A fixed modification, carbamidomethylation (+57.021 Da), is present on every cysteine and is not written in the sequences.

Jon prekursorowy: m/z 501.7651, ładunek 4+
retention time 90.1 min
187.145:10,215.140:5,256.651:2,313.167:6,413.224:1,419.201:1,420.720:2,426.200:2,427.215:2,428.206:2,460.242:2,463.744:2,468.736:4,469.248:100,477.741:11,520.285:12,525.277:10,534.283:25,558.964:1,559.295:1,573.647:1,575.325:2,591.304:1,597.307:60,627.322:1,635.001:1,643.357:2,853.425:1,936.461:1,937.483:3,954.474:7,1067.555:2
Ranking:
1. TIDAHGLM(+15.99)VLPGGVDVHTR - 99%
Modifications: oxidation on M8
Mass error: +2.7 ppm
Matched intensity: 92%
Backbone bonds with an ion: 10 of 18
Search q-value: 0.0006
Source protein: Dihydropyrimidinase-related protein 4 (Dpysl4, O35098)
Location: 57-75
Species: Mus musculus
Observed mass: 2003.031 Da
Order taken from the database: A4-M8, G12-V14, H17-R19
Matched peaks: y3+ at 413.224; y4++ at 256.651; y5+ at 627.322; y8++ at 420.720; y9+ at 937.483; y9++ at 469.248; y9+++ at 313.167; y11++ at 575.325; y16+++ at 558.964; y17+++ at 597.307; y18+++ at 635.001; b2+ at 215.140; b8++ at 428.206; b9+ at 954.474; b9++ at 477.741; b10+ at 1067.555; b10++ at 534.283; y9-H2O++ at 460.242; b8-H2O++ at 419.201; b9-H2O+ at 936.461; b9-H2O++ at 468.736; b10-H2O++ at 525.277; a2+ at 187.145; int. PGGVD at 426.200; y16+++ iso1 at 559.295

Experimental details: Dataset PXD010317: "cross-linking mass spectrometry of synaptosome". Taxon: Mus musculus. Synaptosomes/microsomes isolated by sucrose-gradient centrifugation, cross-linked with 1 mM DSSO, reduced, alkylated, Lys-C/trypsin digested, SCX fractionated; C18 reversed-phase LC on Orbitrap with CID-MS2-MS3-ETD-MS2 acquisition. Conditions of this sample: run type: fraction series; strain: C57BL/6; material: cerebellum; extract: synaptosome fraction; treatment: DSSO cross-linking; fraction: SCX fraction 18. Protease used: trypsin. Tandem mass spectra were obtained on LTQ Orbitrap Elite by means of CID fragmentation.